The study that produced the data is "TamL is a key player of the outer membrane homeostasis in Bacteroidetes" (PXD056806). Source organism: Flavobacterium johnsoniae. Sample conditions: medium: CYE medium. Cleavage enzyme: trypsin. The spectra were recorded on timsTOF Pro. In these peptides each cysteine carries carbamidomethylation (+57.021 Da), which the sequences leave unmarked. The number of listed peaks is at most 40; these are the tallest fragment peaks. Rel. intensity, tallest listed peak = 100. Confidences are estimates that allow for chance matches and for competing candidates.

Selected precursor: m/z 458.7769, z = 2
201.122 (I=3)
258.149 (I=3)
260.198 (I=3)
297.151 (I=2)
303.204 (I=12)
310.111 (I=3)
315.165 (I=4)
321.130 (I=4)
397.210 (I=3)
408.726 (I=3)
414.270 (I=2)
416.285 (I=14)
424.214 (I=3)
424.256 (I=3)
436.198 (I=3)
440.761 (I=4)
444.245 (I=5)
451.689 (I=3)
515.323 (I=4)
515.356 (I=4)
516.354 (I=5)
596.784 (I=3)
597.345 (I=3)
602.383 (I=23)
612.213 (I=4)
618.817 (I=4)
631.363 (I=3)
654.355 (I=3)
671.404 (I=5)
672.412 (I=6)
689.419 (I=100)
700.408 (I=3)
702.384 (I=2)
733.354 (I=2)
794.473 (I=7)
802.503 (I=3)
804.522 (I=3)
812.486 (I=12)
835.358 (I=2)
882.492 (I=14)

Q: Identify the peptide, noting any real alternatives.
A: NLSSVIGVK, probability 99%

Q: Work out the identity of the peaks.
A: 201.12 = int. LS; 297.15 = b3-H2O; 303.20 = y3; 315.17 = b3; 416.29 = y4; 515.36 = y5; 602.38 = y6; 654.36 = b7-NH3; 671.40 = y7-H2O; 689.42 = y7; 802.50 = y8